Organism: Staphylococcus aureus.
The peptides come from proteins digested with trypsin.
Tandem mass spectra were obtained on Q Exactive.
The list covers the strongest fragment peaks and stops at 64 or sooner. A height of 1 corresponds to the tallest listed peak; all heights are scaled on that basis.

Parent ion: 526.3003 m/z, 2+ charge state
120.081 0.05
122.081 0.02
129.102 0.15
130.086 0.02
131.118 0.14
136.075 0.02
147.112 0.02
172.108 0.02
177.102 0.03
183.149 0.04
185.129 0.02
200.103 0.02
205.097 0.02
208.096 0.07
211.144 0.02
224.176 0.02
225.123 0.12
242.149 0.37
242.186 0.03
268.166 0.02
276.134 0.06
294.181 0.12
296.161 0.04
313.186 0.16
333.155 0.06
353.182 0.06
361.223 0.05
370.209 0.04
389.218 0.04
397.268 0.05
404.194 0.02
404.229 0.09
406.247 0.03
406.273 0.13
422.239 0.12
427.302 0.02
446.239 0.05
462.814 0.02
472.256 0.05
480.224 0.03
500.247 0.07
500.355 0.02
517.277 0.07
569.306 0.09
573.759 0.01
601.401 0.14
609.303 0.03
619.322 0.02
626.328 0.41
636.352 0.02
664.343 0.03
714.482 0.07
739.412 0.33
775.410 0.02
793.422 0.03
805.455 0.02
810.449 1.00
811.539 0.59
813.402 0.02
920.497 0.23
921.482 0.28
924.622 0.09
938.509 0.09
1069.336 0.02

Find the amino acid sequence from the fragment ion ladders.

Converting the precursor at m/z 526.3003 (2+) to neutral mass gives 1050.586 Da.

With water plus a proton (19.018) as the starting point, the y ladder from the C-terminus reads:
y1 147.112: +128.094 = K
y2 294.181: +147.069 = F
y3 422.239: +128.058 = Q
y4 569.306: +147.067 = F
y5 626.328: +57.022 = G
y6 739.412: +113.084 = L/I
y7 810.449: +71.037 = A
y8 938.509: +128.060 = Q
MH+ minus the last y ion: 113.08 = L/I

b series, N-terminal residue first, counted from a proton (1.007):
b2 242.149: +241.142 = possibly L/I + Q (order not shown)
b3 313.186: +71.037 = A

Peptide: IQALGFQFK | calculated mass: 1050.586 Da. The steps do not tell L from I, so the letters chosen there are not shown by the ladders.

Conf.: 0.99
Fragment annotation: [(120.081, "Imm-F"), (129.102, "y1-18"), (130.086, "y1-17"), (147.112, "y1"), (172.108, "int QA-28"), (177.102, "int GF-28"), (185.129, "int AL"), (200.103, "int QA"), (205.097, "int GF"), (225.123, "b2-17"), (242.149, "b2"), (276.134, "int FQ"), (294.181, "y2"), (296.161, "b3-17"), (313.186, "b3"), (333.155, "int GFQ"), (370.209, "y6(2+)"), (389.218, "int ALGF"), (404.229, "y3-18"), (422.239, "y3"), (446.239, "int LGFQ"), (480.224, "int GFQF"), (569.306, "y4"), (609.303, "y5-17"), (626.328, "y5"), (739.412, "y6"), (793.422, "y7-17"), (810.449, "y7"), (921.482, "y8-17"), (938.509, "y8")]
Probably mixed in: KLPLTVLLR, charge 2, m/z 526.86; its peaks: b2 242.186, y4 500.355, y5 601.401, y6 714.482, y7 811.539, y8 924.622